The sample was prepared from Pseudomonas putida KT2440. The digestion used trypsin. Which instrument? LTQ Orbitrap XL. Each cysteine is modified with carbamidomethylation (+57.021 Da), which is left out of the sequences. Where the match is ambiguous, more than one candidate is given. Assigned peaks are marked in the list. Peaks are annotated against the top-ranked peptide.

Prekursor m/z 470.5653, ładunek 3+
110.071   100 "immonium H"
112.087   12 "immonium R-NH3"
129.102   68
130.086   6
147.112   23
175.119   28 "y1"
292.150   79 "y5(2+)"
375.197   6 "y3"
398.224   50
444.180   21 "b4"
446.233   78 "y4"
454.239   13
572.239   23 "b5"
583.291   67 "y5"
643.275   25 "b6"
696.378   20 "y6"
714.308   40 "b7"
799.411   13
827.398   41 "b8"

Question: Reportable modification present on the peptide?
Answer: No modification to report.

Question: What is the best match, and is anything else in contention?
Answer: RGDDQAALHAAER (confidence 99%)